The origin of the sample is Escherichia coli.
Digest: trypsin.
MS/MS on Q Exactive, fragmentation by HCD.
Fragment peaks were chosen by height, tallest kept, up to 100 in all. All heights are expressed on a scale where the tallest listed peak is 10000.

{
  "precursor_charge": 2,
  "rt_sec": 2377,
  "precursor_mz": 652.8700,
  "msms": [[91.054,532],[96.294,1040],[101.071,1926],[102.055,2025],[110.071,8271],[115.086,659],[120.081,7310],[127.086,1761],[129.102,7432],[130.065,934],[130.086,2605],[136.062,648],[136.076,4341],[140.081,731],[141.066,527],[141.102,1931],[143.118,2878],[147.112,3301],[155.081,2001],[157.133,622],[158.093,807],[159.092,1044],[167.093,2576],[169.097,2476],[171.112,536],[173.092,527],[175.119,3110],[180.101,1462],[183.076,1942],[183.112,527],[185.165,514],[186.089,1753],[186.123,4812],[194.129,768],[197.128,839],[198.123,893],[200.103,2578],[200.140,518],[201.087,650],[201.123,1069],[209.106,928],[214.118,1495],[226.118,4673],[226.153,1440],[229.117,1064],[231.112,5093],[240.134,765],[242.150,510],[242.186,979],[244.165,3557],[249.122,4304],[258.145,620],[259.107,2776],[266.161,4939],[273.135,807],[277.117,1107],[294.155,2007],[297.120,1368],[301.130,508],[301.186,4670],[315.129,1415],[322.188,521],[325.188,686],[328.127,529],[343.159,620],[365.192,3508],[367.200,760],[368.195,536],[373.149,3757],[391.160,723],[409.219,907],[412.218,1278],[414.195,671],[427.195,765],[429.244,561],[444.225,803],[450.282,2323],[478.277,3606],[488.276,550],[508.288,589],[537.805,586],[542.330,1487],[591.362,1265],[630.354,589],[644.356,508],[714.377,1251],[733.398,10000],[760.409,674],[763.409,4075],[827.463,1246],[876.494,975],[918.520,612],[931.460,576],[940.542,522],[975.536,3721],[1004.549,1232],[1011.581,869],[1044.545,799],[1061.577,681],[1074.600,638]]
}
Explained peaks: 147.112 y1 +K; 244.165 y2 +P; 301.186 y3 +G; 429.244 y4 +Q; 542.330 y5 +L; 714.377 y7 +GD; 827.463 y8 +L; 940.542 y9 +I; 1011.581 y10 +A; 294.155 b2 +(cam)-HV; 365.192 b3 +A; 478.277 b4 +I; 591.362 b5 +L; 763.409 b7 +GD; 876.494 b8 +L; 1004.549 b9 +Q; 1061.577 b10 +G; 129.102 y1-H2O; 130.086 y1-NH3; 226.153 y2-H2O; 412.218 y4-NH3; 1044.545 b10-NH3; 167.093 a1; 266.161 a2; 450.282 a4; 644.356 p-NH3(2+); 414.195 internal GDLQ; 101.071 immonium Q; 110.071 immonium H
Putative peptide: (cam)-HVAILGDLQGPK [0.45]; alternatively H(cam)VAILGDLQGPK [0.25]
The fragments leave the site open.
Precursor neutral mass: 1303.725 Da